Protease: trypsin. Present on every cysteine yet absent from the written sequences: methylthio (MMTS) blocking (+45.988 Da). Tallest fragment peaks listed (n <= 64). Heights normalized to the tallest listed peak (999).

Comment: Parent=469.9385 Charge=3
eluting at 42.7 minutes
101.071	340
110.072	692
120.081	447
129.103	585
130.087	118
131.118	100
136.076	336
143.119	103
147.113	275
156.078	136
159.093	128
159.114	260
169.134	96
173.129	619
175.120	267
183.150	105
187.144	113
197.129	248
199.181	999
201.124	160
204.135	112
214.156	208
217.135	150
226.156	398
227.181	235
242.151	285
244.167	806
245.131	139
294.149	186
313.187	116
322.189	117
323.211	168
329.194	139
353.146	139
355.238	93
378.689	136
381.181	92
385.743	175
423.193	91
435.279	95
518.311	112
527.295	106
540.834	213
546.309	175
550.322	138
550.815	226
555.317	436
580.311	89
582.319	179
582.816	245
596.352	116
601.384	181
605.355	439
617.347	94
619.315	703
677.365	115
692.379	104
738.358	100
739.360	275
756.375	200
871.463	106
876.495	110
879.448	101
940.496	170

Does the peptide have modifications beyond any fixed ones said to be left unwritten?
Yes. Modification(s): oxidation on M11.

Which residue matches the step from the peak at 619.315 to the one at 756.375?
It works out to 137.060, which fits histidine (H) (residue mass 137.059).

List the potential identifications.
LLQLALHPVEM[+15.9949]K [almost certain]

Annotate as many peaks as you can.
147.113 y1
294.149 y2
423.193 y3
619.315 y5
756.375 y6
378.689 y6²⁺
940.496 y8
527.295 y9²⁺
355.238 b3
129.103 y1-H2O
130.087 y1-NH3
555.317 y5-CH4SO
692.379 y6-CH4SO
738.358 y6-H2O
876.495 y8-CH4SO
582.319 y10-H2O²⁺
582.816 y10-NH3²⁺
199.181 a2
313.187 int(QLA)
322.189 int(ALH)
101.071 immonium Q
110.072 immonium H

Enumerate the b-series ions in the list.
b3.